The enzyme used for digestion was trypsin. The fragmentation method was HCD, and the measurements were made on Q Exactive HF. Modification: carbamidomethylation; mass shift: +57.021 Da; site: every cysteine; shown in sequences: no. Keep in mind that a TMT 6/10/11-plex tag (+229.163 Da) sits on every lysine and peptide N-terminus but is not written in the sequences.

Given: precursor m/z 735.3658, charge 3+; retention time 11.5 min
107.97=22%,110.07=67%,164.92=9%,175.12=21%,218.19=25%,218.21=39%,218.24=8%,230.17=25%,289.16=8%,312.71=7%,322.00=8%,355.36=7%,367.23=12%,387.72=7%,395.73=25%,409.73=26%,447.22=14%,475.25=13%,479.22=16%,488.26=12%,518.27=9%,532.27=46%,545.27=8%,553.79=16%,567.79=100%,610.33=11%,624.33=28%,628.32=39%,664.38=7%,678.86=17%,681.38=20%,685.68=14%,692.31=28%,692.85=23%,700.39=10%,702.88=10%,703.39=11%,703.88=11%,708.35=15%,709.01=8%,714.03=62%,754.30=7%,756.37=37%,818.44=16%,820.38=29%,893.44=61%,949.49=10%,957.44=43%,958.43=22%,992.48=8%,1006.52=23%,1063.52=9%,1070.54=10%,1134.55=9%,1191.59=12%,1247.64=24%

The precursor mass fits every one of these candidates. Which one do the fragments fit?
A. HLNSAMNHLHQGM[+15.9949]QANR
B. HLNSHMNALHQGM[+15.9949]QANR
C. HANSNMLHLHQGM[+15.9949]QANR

B, that is, HLNSHMNALHQGM[+15.9949]QANR.

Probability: 0.99
Peaks accounted for: 567.79 (b8++) | 110.07 (imm H) | 714.03 (prec-CH4SO+++) | 893.44 (y8-CH4SO) | 532.27 (b7++) | 957.44 (y8) | 628.32 (y6-CH4SO) | 756.37 (y7-CH4SO) | 820.38 (y7) | 624.33 (b9++) | 692.31 (y6) | 409.73 (b5++) | 230.17 (whole tag) | 1247.64 (b9) | 692.85 (b10++) | 1006.52 (y9-CH4SO) | 175.12 (y1) | 681.38 (b4) | 818.44 (b5) | 479.22 (y8++) | 475.25 (b6++) | 367.23 (b1) | 488.26 (y4) | 1191.59 (y11-CH4SO) | 949.49 (b6) | 1134.55 (b8) | 1063.52 (b7) | 289.16 (y2)